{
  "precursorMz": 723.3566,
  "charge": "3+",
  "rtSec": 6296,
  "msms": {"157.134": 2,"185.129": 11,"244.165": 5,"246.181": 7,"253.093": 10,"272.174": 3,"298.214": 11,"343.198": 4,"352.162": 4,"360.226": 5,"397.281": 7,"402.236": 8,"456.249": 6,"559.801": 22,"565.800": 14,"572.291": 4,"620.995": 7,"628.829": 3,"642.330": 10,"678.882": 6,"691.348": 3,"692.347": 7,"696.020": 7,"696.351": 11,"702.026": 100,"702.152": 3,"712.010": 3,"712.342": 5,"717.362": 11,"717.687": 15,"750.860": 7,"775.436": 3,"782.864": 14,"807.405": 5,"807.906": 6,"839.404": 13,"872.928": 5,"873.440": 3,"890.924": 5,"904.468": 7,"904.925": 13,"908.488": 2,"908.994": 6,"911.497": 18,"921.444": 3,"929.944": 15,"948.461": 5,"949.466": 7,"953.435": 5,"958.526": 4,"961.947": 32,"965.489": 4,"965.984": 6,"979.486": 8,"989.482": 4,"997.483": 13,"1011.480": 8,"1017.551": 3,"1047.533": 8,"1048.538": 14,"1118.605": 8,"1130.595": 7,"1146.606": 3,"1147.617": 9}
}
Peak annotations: 246.181 = y2, 343.198 = y3-17, 360.226 = y3, 642.330 = y15^3, 702.026 = prec-64^3, 717.362 = prec-18^3, 717.687 = prec-17^3, 782.864 = b12^2, 839.404 = b13^2, 904.925 = b14^2, 953.435 = b15-17^2, 961.947 = b15^2, 1011.480 = b16^2
Ranking:
1) QDM[+15.9949]ARQLREYQELMNVK	0.90
Chemical formula: C90H150N28O30S2
Calculated mass: 2167.0514 Da
Intensity explained: 40%
Bond coverage: 6 of 16
Precursor neutral mass: 2167.048 Da
Order not shown by the fragments: Q1-D2, M3-E12

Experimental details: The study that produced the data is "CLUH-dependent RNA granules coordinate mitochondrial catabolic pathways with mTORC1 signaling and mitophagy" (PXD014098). The sample was sourced from Mus musculus. Experimental condition: material: primary hepatocytes; genotype: liver-specific Cluh knockout. Digestion enzyme: trypsin. These are HCD spectra acquired on Q Exactive.